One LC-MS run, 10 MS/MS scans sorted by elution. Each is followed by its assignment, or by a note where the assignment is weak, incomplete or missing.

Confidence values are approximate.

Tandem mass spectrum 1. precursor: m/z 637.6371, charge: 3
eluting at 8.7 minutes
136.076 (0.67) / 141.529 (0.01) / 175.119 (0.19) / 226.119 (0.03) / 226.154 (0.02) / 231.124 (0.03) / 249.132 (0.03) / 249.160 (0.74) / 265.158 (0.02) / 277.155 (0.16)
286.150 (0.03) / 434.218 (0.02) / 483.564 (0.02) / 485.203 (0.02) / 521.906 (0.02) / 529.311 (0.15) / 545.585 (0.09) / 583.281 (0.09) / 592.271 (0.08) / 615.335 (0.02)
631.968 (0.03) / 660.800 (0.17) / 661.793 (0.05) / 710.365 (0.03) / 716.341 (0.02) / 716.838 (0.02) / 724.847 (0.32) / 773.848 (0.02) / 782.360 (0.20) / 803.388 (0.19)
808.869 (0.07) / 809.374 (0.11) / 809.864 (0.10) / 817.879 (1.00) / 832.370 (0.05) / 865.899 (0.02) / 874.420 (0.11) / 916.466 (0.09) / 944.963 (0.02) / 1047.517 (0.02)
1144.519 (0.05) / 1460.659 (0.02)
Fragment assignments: -
Candidate peptides: none found

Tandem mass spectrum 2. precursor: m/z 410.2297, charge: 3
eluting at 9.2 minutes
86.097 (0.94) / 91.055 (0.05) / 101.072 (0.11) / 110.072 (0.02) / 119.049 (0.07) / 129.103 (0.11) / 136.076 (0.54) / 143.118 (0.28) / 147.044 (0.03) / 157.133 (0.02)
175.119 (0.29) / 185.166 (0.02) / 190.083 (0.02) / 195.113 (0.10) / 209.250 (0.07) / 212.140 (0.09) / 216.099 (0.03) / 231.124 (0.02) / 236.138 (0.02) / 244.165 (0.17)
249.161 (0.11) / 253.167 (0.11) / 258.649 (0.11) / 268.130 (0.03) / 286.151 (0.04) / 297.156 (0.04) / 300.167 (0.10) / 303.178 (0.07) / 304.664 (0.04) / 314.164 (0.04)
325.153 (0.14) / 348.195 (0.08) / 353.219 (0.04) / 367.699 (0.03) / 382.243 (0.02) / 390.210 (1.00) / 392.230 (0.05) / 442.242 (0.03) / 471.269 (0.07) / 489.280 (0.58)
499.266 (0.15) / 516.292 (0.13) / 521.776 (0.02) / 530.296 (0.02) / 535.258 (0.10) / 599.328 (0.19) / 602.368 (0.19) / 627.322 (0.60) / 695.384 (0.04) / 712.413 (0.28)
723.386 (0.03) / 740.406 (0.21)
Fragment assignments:
mz,ion
175.119,y1
303.178,y2
390.210,y3
489.280,y4
602.368,y5
442.242,b3
499.266,b4
627.322,b5
314.164,b5++
740.406,b6
286.151,y2-NH3
471.269,y4-H2O
236.138,y4-H2O++
712.413,y6-H2O
253.167,b2-NH3
723.386,b6-NH3
599.328,a5
216.099,int SQ
86.097,immonium L/I
101.072,immonium Q
Candidate peptides:
#1 LRD(cam)GQLVSQR (confidence 0.45)
#2 (cam)-LRDGQLVSQR (confidence 0.30)
#3 none of these (confidence 0.25)
The doubt is over which residue is modified.

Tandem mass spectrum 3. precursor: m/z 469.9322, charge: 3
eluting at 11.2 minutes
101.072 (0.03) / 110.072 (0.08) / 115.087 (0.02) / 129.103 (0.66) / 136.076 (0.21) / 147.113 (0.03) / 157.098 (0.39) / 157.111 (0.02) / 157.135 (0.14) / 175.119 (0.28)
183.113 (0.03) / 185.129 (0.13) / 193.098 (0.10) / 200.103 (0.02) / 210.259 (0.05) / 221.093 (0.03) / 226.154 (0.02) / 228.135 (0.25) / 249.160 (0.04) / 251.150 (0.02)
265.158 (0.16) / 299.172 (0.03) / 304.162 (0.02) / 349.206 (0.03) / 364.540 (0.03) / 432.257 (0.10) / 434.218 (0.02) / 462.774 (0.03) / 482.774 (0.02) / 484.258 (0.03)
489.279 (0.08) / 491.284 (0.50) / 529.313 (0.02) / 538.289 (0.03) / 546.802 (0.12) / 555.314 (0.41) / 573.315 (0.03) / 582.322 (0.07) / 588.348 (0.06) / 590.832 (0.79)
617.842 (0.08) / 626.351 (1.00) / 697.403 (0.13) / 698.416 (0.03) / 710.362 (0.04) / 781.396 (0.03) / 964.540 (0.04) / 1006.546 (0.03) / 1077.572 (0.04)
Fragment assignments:
mz,ion
175.119,y1
697.403,y6
349.206,y6++
462.774,y8++
491.284,y9++
555.314,y10++
590.832,y11++
626.351,y12++
157.098,b1
228.135,b2
299.172,b3
484.258,b5
964.540,y9-NH3
482.774,y9-NH3++
546.802,y10-NH3++
582.322,y11-NH3++
617.842,y12-NH3++
129.103,a1
200.103,int AQ
226.154,int PK
101.072,immonium Q
Candidate peptides:
#1 (carb)-LAAQGARPEAPKR (confidence 0.85)
#2 none of these (confidence 0.15)
Backbone bonds with an ion: 7 of 12 | Protein match: Prolyl hydroxylase EGLN2 (EGLN2, Q96KS0) | Order not shown by the fragments: A6-R7, P8-K12

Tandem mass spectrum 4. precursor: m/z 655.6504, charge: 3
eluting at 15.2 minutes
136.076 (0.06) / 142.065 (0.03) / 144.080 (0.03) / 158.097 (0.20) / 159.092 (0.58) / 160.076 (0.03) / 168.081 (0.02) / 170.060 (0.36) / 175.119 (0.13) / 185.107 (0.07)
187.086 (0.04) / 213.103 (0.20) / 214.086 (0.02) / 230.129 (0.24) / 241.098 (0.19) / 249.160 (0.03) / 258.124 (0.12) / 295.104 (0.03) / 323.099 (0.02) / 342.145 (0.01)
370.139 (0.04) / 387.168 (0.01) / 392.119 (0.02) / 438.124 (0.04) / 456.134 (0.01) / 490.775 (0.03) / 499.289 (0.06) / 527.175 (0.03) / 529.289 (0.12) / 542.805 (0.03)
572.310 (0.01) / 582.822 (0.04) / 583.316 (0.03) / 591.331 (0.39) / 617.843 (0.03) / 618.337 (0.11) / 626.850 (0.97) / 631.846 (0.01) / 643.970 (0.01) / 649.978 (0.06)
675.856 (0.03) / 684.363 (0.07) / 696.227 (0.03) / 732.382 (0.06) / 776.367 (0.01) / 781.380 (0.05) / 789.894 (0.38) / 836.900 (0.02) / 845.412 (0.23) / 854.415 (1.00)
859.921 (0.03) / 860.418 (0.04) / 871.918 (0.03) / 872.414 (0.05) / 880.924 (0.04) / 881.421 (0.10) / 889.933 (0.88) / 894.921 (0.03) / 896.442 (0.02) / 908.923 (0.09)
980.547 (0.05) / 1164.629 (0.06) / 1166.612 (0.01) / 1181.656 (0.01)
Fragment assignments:
mz,ion
175.119,y1
529.289,y4
499.289,y8++
542.805,y9++
1181.656,y10
591.331,y10++
626.850,y11++
732.382,y14++
789.894,y15++
854.415,y16++
889.933,y17++
258.124,b2
387.168,b3
980.547,y8-NH3
490.775,y8-NH3++
1164.629,y10-NH3
582.822,y10-NH3++
617.843,y11-H2O++
618.337,y11-NH3++
781.380,y15-NH3++
845.412,y16-H2O++
880.924,y17-H2O++
881.421,y17-NH3++
230.129,a2
649.978,precursor-NH3+++
159.092,immonium W
Candidate peptides:
#1 WAEDGGD(-h2o)APSPSKRPWAR (confidence 0.35)
#2 WAED(-h2o)GGDAPSPSKRPWAR (confidence 0.25)
#3 none of these (confidence 0.40)
The doubt is over which residue is modified.

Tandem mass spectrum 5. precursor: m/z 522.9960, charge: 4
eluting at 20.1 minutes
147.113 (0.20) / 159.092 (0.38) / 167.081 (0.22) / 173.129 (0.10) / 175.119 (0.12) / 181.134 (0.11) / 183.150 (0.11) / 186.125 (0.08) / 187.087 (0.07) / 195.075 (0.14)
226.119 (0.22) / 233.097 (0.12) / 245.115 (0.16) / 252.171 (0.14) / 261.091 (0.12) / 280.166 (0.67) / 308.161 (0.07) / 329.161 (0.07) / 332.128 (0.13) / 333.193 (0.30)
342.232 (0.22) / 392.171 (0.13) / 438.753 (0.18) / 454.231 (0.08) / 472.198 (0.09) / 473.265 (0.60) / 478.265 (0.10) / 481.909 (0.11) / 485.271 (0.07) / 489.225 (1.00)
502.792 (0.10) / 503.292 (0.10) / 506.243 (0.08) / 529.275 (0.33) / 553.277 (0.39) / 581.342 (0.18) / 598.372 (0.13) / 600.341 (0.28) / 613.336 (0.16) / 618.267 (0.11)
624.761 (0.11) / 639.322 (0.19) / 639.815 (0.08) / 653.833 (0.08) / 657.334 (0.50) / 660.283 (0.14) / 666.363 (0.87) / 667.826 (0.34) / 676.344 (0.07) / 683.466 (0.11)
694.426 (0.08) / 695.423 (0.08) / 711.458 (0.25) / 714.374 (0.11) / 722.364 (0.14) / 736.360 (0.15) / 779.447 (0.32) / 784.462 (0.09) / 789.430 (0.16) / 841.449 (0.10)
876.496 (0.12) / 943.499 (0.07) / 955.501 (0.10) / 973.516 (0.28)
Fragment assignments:
mz,ion
175.119,y1
392.171,y3
489.225,y4
245.115,y4++
618.267,y5
624.761,y10++
660.283,y11++
529.275,b5
657.334,b6
841.449,b8
639.322,b11++
667.826,b12++
736.360,b13++
472.198,y4-NH3
173.129,a2
159.092,immonium W
Candidate peptides:
#1 SIRGDQIAWVEGHEPGC(cam)R, carrying a sodium ion in place of a proton (+21.982 Da) at an undetermined site (confidence 0.90)
Protein match: Prolyl hydroxylase EGLN2 (EGLN2, Q96KS0)

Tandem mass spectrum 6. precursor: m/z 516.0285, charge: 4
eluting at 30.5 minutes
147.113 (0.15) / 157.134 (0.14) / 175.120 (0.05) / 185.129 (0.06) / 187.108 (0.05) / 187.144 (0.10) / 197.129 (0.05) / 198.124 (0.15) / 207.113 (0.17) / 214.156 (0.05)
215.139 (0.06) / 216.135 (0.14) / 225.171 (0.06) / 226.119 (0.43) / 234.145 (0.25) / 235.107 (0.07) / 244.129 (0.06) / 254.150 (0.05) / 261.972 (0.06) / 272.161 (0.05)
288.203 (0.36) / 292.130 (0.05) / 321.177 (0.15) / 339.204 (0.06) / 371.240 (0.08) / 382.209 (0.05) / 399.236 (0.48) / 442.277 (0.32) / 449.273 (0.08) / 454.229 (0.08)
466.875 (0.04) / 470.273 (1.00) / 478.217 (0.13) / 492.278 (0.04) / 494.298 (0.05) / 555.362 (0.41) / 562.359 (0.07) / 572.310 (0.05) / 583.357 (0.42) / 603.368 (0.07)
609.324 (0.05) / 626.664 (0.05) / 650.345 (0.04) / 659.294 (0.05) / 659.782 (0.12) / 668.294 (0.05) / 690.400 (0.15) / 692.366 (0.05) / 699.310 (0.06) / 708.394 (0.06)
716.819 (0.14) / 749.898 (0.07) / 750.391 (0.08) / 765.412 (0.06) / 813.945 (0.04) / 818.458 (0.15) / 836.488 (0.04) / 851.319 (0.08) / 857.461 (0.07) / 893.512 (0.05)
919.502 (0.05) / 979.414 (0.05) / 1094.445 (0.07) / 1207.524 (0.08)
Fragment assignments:
mz,ion
147.113,y1
234.145,y2
494.298,y4
609.324,y5
708.394,y6
893.512,y7
749.898,y12++
813.945,y13++
857.461,y14++
185.129,b2
216.135,y2-H2O
157.134,a2
Candidate peptides:
#1 IAYSKDFETLK(cam)VDFLSK (confidence 0.15)
#2 IAYSKD(cam)FETLKVDFLSK (confidence 0.10)
#3 IAYSKDFE(cam)TLKVDFLSK (confidence 0.05)
#4 none of these (confidence 0.70)
The doubt is over which residue is modified.

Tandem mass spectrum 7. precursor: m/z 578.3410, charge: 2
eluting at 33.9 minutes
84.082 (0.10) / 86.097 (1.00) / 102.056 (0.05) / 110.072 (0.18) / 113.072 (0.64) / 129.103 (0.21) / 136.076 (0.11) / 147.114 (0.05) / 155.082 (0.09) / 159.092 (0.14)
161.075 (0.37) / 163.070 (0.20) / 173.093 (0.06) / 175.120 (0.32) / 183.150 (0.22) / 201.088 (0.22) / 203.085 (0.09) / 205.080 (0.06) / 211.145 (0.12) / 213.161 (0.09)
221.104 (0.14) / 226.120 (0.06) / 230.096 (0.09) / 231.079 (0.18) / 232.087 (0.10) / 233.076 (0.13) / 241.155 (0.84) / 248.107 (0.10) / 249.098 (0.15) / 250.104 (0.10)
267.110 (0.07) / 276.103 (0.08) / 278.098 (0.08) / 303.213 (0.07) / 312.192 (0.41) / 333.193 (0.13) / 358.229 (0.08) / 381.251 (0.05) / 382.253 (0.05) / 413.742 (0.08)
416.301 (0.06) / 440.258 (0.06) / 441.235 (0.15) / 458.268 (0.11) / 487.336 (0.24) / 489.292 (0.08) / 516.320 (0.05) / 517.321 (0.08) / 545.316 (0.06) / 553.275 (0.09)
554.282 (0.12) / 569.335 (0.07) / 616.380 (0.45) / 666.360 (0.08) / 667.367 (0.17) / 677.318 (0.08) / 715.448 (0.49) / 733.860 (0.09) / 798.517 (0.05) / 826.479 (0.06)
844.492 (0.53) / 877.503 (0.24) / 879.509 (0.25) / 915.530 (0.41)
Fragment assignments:
mz,ion
175.120,y1
303.213,y2
416.301,y3
487.336,y4
616.380,y5
715.448,y6
358.229,y6++
844.492,y7
915.530,y8
458.268,y8++
241.155,b2
312.192,b3
441.235,b4
826.479,y7-H2O
413.742,y7-H2O++
213.161,a2
569.335,precursor-H2O++
173.093,int AE-CO
201.088,int AE
84.082,immonium K-NH3
86.097,immonium L/I
102.056,immonium E
Candidate peptides:
#1 (fo)-VLAEVEALKR (confidence 0.85)
#2 none of these (confidence 0.15)
Backbone bonds with an ion: 8 of 9 | Protein match: Prolyl hydroxylase EGLN2 (EGLN2, Q96KS0) | Order not shown by the fragments: V1-L2

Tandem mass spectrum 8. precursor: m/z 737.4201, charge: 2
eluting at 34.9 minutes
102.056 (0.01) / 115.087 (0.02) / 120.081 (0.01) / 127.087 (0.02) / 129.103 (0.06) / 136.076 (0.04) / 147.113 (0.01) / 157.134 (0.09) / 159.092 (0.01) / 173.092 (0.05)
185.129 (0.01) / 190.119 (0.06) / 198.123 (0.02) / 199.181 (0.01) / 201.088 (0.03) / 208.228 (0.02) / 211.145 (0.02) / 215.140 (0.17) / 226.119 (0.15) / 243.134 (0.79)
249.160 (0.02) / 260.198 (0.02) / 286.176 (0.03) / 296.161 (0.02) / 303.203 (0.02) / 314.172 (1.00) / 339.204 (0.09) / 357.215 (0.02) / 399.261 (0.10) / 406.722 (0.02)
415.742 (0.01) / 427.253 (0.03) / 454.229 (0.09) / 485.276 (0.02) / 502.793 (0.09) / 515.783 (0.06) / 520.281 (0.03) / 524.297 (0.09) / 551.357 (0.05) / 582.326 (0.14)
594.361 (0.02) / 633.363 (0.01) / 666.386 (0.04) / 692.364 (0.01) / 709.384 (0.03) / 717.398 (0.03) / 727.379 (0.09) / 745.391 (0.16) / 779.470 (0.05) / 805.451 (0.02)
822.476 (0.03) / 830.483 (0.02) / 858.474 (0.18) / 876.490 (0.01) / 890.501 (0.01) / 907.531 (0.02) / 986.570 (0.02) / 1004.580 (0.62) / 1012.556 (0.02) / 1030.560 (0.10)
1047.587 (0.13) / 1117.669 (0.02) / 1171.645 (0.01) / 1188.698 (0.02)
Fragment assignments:
mz,ion
190.119,y1
303.203,y2
594.361,y4
709.384,y5
822.476,y6
1047.587,y8
524.297,y8++
243.134,b2
314.172,b3
427.253,b4
1171.645,b10
173.092,y1-NH3
692.364,y5-NH3
805.451,y6-NH3
1030.560,y8-NH3
515.783,y8-NH3++
296.161,b3-H2O
215.140,a2
286.176,a3
399.261,a4
157.134,int AI-CO
185.129,int AI
198.123,int PQ-CO
201.088,int EA
211.145,int IP
226.119,int PQ
339.204,int IPQ
357.215,int IDK
454.229,int PQID
485.276,int QIDK
520.281,int IDKY
582.326,int PQIDK
745.391,int PQIDKY
102.056,immonium E
136.076,immonium Y
Candidate peptides:
#1 IEAIPQIDKYLK(carb) (confidence 0.40)
#2 IEAIPQIDK(carb)YLK (confidence 0.35)
#3 none of these (confidence 0.25)
The doubt is over which residue is modified.

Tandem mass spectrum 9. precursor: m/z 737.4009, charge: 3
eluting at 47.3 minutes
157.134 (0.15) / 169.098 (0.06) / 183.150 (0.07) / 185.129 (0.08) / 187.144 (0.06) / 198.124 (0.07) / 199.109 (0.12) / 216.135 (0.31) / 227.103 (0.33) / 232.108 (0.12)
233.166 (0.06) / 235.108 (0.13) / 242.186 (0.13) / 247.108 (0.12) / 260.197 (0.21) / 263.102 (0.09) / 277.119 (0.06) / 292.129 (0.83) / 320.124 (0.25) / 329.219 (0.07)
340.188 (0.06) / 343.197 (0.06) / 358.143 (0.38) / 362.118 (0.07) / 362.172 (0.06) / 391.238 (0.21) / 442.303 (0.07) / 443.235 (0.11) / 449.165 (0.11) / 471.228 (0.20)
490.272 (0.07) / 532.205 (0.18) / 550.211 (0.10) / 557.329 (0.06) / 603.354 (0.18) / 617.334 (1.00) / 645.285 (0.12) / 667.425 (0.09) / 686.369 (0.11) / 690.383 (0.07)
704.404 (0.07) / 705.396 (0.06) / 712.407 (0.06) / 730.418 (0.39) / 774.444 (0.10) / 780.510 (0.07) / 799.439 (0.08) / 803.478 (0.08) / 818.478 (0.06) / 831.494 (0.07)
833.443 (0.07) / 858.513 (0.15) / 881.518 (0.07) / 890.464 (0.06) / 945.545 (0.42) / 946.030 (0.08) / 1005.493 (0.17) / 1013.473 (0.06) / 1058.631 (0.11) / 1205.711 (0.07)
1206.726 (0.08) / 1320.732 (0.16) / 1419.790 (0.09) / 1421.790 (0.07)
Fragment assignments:
mz,ion
260.197,y2
391.238,y3
617.334,y5
730.418,y6
858.513,y7
945.545,y8
1058.631,y9
1205.711,y10
603.354,y10++
1320.732,y11
1419.790,y12
774.444,y13++
881.518,y15++
946.030,y16++
320.124,b2
449.165,b3
550.211,b4
890.464,b7
1005.493,b8
242.186,y2-H2O
712.407,y6-H2O
532.205,b4-H2O
645.285,b5-H2O
292.129,a2
198.124,int SK-H2O
199.109,int PE-CO
216.135,int SK
227.103,int PE
235.108,int DF-CO
263.102,int DF
277.119,int FE
329.219,int LSK
340.188,int LPE
343.197,int KVD
358.143,int PEM
362.172,int VDF
442.303,int TLKV
471.228,int LPEM
Candidate peptides:
#1 (cam)-DFETLKVDFLSKLPEMLK (confidence 0.55)
#2 D(cam)FETLKVDFLSKLPEMLK (confidence 0.20)
#3 none of these (confidence 0.25)
The doubt is over which residue is modified.

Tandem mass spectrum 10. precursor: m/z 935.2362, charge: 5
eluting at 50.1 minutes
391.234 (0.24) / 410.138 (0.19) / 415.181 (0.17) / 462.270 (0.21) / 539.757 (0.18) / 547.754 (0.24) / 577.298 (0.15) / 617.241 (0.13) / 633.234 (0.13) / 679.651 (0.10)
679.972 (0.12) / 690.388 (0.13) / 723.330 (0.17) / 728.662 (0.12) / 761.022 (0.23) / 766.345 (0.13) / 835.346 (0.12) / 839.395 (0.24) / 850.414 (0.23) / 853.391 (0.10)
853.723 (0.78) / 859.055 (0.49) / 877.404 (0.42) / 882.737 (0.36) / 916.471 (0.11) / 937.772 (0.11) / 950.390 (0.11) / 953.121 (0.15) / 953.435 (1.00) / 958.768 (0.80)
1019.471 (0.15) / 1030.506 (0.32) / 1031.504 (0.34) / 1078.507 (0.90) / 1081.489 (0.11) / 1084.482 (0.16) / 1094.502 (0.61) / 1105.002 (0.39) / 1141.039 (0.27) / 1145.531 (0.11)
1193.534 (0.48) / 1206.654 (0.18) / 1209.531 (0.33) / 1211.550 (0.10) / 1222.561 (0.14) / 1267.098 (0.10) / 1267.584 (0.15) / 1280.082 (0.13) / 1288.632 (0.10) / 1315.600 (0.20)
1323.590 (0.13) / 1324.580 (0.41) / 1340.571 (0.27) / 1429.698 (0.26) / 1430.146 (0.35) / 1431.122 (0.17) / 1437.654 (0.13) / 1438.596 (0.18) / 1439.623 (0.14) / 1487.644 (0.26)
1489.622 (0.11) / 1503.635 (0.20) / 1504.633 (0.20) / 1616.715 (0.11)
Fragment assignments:
mz,ion
391.234,y3
462.270,y4
577.298,y5
690.388,y6
850.414,y7
1078.507,y9
539.757,y9++
1193.534,y10
1340.571,y11
1503.635,y12
1616.715,y13
916.471,b7
1031.504,b8
839.395,b14++
679.651,b17+++
1084.482,b18++
723.330,b18+++
1141.039,b19++
761.022,b19+++
1222.561,b20++
1280.082,b21++
853.723,b21+++
1315.600,b22++
877.404,b22+++
953.435,b24+++
1019.471,b26+++
1323.590,b11-NH3
415.181,int DALD
617.241,int PMC(cam)LD
1504.633,y12 isotope
Candidate peptides:
#1 LC(cam)HKTYLN(deam)GDHVTHPDFMLYDALDVVLYM(ox)DPMC(cam)LDAFPK (confidence 0.60)
#2 LC(cam)HKTYLN(deam)GDHVTHPDFMLYDALDVVLYMDPM(ox)C(cam)LDAFPK (confidence 0.35)
The doubt is over which residue is modified.
Protein match: Glutathione S-transferase class-mu 26 kDa isozyme (P08515)

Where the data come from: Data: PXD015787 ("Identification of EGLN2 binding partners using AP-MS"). Taxon: Homo sapiens. The sample: material: cell lysate GST pull-down; extract: GST affinity purification, tryptic peptides. The protein sample was treated with trypsin for digestion. The peptide ions were fragmented by HCD; the mass spectrometer was Q Exactive.